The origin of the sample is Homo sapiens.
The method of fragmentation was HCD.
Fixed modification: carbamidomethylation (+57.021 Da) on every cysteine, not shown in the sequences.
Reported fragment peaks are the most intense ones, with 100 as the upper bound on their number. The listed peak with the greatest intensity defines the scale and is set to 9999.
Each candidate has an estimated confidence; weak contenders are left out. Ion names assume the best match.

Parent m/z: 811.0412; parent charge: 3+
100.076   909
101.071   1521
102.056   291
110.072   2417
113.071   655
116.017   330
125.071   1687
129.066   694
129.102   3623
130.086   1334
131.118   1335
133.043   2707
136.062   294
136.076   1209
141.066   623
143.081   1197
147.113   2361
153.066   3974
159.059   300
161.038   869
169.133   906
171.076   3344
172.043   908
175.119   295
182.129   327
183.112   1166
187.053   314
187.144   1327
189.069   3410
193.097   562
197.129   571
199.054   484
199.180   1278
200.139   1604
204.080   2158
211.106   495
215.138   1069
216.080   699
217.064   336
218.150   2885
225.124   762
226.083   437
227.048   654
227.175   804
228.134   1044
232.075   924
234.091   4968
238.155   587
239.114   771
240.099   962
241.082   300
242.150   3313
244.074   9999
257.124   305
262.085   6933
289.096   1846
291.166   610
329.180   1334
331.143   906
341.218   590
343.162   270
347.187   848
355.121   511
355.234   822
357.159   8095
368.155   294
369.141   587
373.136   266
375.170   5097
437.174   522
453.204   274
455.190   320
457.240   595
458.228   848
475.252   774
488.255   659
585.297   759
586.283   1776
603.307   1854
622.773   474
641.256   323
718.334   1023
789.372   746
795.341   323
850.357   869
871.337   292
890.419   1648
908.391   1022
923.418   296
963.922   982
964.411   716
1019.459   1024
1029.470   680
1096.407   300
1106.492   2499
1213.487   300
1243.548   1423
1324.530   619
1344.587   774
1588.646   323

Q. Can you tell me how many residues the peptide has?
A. It contains 21 residues.

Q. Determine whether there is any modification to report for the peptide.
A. No, there is none to report.

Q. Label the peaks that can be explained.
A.
  147.11 y1
  218.15 y2
  347.19 y3
  475.25 y4
  603.31 y5
  718.33 y6
  789.37 y7
  890.42 y8
  1019.46 y9
  1106.49 y10
  1243.55 y11
  1344.59 y12
  1588.65 y14
  908.39 y16^2+
  262.09 b2
  375.17 b3
  488.26 b4
  129.10 y1-H2O
  130.09 y1-NH3
  200.14 y2-H2O
  329.18 y3-H2O
  457.24 y4-H2O
  458.23 y4-NH3
  585.30 y5-H2O
  586.28 y5-NH3
  850.36 y15-NH3^2+
  963.92 y17-NH3^2+
  244.07 b2-H2O
  357.16 b3-H2O
  133.04 a1
  234.09 a2
  187.14 int(TI-CO)
  197.13 int(TI-H2O)
  199.18 int(IL-CO)
  215.14 int(TI)
  227.18 int(IL)
  228.13 int(QV)
  239.11 int(TH)
  242.15 int(LQ)
  257.12 int(QQ)
  341.22 int(LQV)
  343.16 int(VQD)
  355.12 int(QDE-H2O)
  355.23 int(ILQ)
  368.16 int(ETH)
  373.14 int(QDE)
  455.19 int(ETHS)
  101.07 imm Q
  102.06 imm E
  110.07 imm H

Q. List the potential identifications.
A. CTILQVQDETHSETADQQEAK (high)

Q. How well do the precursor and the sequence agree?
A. The error is +2.0 ppm, given a calculated m/z of 811.0396.

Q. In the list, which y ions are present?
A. y1, y2, y3, y4, y5, y6, y7, y8, y9, y10, y11, y12, y14 and y16.